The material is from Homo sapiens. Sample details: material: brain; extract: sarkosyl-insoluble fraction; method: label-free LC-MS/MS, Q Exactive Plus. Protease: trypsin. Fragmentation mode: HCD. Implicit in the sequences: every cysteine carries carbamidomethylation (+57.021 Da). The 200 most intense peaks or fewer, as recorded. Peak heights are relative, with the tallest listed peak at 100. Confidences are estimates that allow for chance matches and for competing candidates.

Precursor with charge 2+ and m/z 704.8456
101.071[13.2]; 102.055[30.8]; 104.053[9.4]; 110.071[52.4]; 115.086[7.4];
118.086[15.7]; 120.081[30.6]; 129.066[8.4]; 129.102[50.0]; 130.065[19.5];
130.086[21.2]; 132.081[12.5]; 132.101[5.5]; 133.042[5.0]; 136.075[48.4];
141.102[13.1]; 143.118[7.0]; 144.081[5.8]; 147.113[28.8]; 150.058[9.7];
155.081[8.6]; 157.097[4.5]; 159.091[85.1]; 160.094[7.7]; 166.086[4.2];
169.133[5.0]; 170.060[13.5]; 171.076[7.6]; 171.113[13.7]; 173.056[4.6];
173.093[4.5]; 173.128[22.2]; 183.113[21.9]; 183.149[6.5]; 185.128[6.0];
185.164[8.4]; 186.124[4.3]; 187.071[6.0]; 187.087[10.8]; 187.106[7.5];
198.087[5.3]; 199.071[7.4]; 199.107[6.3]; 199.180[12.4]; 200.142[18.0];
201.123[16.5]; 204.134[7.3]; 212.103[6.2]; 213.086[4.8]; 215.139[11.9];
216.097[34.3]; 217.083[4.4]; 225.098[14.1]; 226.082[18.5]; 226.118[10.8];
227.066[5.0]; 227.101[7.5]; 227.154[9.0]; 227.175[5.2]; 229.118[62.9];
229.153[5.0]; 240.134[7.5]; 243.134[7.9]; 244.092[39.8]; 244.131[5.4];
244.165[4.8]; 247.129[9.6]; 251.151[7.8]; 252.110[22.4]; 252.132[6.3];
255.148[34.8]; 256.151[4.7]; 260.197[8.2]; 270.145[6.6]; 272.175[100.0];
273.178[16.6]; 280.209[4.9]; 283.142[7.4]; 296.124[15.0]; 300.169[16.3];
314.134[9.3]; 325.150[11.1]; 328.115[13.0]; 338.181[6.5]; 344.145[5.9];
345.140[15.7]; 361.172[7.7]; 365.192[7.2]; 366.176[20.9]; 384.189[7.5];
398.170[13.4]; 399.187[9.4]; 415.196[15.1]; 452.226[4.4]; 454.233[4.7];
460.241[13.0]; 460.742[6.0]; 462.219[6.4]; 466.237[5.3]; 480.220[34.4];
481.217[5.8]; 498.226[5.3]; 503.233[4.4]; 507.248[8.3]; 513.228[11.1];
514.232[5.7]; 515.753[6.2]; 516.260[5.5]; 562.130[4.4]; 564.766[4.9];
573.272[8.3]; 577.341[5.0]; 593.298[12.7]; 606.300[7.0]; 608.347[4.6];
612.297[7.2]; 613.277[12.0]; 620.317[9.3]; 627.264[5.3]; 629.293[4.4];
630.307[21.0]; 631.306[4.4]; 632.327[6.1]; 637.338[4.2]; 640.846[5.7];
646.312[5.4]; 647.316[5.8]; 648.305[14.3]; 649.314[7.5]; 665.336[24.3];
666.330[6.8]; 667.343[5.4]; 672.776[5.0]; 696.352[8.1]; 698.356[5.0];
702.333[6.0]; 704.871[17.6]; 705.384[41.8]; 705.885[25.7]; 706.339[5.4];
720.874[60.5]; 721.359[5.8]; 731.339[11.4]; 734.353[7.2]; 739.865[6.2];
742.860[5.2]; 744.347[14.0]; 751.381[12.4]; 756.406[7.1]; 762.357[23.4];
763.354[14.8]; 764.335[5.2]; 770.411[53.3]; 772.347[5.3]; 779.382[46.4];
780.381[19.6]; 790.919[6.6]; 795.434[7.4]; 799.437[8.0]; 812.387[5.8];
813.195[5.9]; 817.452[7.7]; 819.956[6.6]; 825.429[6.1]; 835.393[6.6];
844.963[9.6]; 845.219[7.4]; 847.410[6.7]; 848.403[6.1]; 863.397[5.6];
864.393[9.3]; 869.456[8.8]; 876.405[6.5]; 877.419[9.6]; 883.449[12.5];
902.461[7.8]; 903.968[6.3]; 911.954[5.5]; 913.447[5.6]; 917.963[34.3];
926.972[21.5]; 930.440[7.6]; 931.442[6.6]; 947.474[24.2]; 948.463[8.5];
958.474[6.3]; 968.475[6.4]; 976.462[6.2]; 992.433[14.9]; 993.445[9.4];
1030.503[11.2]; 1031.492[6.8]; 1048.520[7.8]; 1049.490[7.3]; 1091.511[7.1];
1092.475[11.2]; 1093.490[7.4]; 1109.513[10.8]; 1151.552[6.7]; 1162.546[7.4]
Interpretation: WIDIHNPATNEV
Conf.: 0.99
Close rivals: -
PTMs: none
Calculated mass: 1407.6783 Da
Mass error: -1.2 ppm
Share of listed intensity explained: 36%
Cleavages seen: 8 of 11
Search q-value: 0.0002
Protein match: Methylmalonate-semialdehyde/malonate-semialdehyde dehydrogenase [acylating], mitochondrial (ALDH6A1, Q02252)
Location: 56-67
Organism: Homo sapiens
Fragment matches:
y_1: 118.09
y_2: 247.13
y_3: 361.17
y_4: 462.22
y_6: 630.31
y_7: 744.35
y_10: 1109.51
b_2: 300.17
b_3: 415.20
b_5: 665.34
b_6: 779.38
b_8: 947.47
b_9: 1048.52
b_10: 1162.55
b_11(2+): 646.31
y_2-H2O: 229.12
y_3-NH3: 344.15
y_6-H2O: 612.30
y_6-NH3: 613.28
y_8-H2O: 863.40
y_8-NH3: 864.39
y_10-H2O: 1091.51
y_10-NH3: 1092.48
b_5-H2O: 647.32
b_6-NH3: 762.36
b_8-NH3: 930.44
b_9-H2O: 1030.50
b_9-NH3: 1031.49
b_9-H2O(2+): 515.75
b_10-NH3(2+): 573.27
a_2: 272.18
a_6: 751.38
int PAT-H2O: 252.13
int PAT: 270.15
int NPA: 283.14
int TNE: 345.14
int IHN: 365.19
int DIH: 366.18
int NPAT: 384.19
int DIHN: 480.22
int PATNE: 513.23
imm(E): 102.06
imm(H): 110.07
imm(W): 159.09
imm(W) 13C: 160.09
a_2 13C: 273.18
int PATNE 13C: 514.23
y_6 13C: 631.31
b_6-NH3 13C: 763.35
b_6 13C: 780.38
b_8-NH3 13C: 931.44